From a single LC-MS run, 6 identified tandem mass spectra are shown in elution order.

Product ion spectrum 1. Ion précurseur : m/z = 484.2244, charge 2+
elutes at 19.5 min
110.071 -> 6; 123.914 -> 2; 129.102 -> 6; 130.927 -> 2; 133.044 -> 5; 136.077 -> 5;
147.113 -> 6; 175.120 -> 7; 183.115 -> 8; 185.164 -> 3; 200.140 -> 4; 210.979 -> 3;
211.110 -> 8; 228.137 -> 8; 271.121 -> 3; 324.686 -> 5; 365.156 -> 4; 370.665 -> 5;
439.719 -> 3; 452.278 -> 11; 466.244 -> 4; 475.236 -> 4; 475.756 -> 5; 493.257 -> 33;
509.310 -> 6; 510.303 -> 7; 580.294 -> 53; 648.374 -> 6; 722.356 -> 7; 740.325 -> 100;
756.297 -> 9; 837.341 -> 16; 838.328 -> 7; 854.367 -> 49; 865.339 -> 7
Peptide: LNC[Carbamidomethyl]SGNFR (high)
Fragment ions: 133.044 imm C(cam), 175.120 y1, 200.140 a2, 211.110 b2-NH3, 228.137 b2, 370.665 y6++, 493.257 y4, 580.294 y5, 740.325 y6, 837.341 y7-NH3, 854.367 y7

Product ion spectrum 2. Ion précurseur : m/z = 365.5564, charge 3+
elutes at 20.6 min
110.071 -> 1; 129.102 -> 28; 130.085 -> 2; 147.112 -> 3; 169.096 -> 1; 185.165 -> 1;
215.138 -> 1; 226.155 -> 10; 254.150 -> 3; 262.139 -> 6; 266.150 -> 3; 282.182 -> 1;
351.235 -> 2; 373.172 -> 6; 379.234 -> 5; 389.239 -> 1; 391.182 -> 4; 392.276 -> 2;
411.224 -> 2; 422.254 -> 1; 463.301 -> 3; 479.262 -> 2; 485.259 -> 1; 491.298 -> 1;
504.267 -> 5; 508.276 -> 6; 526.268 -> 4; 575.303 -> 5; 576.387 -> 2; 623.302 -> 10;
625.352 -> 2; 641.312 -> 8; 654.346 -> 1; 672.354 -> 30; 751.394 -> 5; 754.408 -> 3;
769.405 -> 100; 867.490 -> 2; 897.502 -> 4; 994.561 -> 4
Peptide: KVLEVHIEK (fairly high)
Fragment ions: 110.071 imm H, 129.102 y1-H2O, 130.085 y1-NH3, 147.112 y1, 389.239 y3, 754.408 y6, 867.490 y7
Likely interfering peptide: VPKPPAIEDK/3 at m/z 365.21, with 262.139 y2, 391.182 y3, 504.267 y4, 575.303 y5, 672.354 y6, 769.405 y7, 897.502 y8, 994.561 y9

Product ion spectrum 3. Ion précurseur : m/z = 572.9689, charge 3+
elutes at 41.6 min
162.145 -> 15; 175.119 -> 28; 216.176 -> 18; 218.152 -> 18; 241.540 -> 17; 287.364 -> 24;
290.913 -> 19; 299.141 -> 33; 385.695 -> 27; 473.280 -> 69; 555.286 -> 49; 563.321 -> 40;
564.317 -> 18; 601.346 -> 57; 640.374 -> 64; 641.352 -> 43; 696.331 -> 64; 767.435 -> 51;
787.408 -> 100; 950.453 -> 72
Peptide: LPENTIVYGEQGLQR (fairly high)
Fragment ions: 175.119 y1, 385.695 y7-NH3++, 473.280 y4, 555.286 b5, 601.346 y5, 767.435 b7, 787.408 y7, 950.453 y8

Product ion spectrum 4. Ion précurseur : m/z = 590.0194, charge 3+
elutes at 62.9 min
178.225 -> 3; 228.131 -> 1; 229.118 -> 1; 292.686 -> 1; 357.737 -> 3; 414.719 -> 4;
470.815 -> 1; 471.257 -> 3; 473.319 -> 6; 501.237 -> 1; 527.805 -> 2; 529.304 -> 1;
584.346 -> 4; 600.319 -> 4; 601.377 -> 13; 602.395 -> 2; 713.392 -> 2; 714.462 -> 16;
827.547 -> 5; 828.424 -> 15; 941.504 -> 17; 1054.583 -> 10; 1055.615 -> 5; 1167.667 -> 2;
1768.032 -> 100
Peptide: SRQEVLDLLLQGLKR (high)
Fragment ions: 229.118 int EV, 357.737 y6++, 414.719 b7++, 470.815 y8++, 471.257 b8++, 473.319 y4, 501.237 b4, 527.805 b9++, 584.346 b10++, 600.319 b5, 601.377 y5, 713.392 b6, 714.462 y6, 827.547 y7, 828.424 b7, 941.504 b8, 1054.583 b9, 1167.667 b10, 1768.032 precursor

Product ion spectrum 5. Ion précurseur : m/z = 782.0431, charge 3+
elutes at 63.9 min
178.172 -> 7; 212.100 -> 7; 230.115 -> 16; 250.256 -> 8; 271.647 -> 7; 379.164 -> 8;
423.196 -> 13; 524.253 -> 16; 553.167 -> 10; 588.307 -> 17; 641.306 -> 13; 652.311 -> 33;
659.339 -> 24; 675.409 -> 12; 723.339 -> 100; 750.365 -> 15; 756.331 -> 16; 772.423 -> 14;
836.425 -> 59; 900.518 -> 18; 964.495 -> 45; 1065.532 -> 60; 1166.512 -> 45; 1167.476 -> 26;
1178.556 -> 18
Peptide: ASYGVEDPEFAITQLAQTTM[Oxidation]R (fairly high)
Fragment ions: 230.115 int TQ, 379.164 b4, 423.196 y3, 524.253 y4, 652.311 y5, 659.339 int PEFAIT, 723.339 y6, 836.425 y7, 964.495 y8, 1065.532 y9, 1166.512 b11

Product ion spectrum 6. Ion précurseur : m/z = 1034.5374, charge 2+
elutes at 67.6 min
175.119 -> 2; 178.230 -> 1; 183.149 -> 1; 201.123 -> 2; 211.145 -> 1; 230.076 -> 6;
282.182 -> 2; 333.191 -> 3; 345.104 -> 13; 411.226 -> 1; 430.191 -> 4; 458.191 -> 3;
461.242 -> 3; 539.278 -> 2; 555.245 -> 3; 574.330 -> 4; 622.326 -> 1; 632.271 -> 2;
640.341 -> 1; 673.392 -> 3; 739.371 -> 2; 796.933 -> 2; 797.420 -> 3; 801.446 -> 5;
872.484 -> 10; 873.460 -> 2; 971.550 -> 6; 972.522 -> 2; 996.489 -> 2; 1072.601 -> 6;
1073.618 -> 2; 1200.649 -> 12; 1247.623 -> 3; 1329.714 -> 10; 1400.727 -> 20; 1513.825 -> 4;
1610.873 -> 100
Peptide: NDDIPIAEQTVAQVLQSAR (high)
Fragment ions: 175.119 y1, 183.149 int IP-CO, 201.123 int TV, 211.145 int IP, 230.076 b2, 282.182 int PIA, 333.191 y3, 345.104 b3, 430.191 a4, 458.191 b4, 461.242 y4, 539.278 int PIAEQ, 555.245 b5, 574.330 y5, 673.392 y6, 739.371 b7, 796.933 y15-H2O++, 797.420 y15-NH3++, 801.446 y7, 872.484 y8, 971.550 y9, 1072.601 y10, 1200.649 y11, 1329.714 y12, 1400.727 y13, 1513.825 y14, 1610.873 y15

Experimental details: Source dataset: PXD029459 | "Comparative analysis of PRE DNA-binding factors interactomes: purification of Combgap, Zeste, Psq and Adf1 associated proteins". Source organism: Drosophila melanogaster. Experimental condition: strain: S2 cells; material: nuclear extract; extract: immunoprecipitation eluate. The digesting enzyme was trypsin. The mass spectrometer was Orbitrap Fusion Lumos.